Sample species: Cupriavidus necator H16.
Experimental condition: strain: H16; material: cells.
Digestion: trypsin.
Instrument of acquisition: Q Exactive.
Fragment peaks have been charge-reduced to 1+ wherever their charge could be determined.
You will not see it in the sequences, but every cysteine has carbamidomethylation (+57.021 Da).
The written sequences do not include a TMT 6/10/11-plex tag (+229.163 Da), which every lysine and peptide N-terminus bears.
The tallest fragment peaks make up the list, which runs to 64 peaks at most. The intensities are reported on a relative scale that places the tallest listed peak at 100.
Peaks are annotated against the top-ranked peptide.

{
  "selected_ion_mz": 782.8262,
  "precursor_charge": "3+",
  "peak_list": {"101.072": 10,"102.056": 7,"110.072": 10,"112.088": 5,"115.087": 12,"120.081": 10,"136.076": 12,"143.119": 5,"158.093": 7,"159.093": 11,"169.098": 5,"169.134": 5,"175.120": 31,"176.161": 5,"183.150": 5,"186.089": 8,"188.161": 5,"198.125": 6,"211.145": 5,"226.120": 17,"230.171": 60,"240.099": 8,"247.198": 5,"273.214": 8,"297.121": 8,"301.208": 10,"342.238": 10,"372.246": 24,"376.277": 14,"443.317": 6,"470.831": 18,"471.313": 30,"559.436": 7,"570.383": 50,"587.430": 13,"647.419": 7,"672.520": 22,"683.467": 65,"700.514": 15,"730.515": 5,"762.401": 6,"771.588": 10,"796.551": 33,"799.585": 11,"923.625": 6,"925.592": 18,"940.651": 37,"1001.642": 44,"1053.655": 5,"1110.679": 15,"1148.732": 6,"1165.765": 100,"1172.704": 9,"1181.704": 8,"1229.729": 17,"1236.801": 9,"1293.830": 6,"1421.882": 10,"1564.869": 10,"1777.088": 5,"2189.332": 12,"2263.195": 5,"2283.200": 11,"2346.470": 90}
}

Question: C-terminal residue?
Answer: It is arginine (R).

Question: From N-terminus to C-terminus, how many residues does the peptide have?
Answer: 18 residues.

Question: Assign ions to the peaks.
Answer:
175.12 y1
730.52 y4
940.65 y6
470.83 y6++
1165.77 y8
1236.80 y9
1293.83 y10
647.42 y10++
1421.88 y11
1777.09 y14
301.21 b1
372.25 b2
471.31 b3
570.38 b4
683.47 b5
796.55 b6
925.59 b7
1053.66 b8
1110.68 b9
1181.70 b10
158.09 y1-NH3
923.63 y6-NH3
1148.73 y8-NH3
273.21 a1
443.32 a3
2346.47 prec
169.10 AP internal
183.15 PI-CO internal
186.09 QG internal
198.13 PQ-CO internal
211.15 PI internal
226.12 PQ internal
101.07 imm(Q)
102.06 imm(E)
112.09 imm(R-NH3)
230.17 tag ion

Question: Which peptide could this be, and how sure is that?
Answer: AAVVLIEQGAPQPIVVKR (confidence 99%)

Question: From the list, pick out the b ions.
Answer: b1, b2, b3, b4, b5, b6, b7, b8, b9 and b10.

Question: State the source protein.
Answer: DUF1488 domain-containing protein (H16_A1365, Q0KBX0), residues 64 to 81.

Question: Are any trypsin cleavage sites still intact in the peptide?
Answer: 1, located after K17.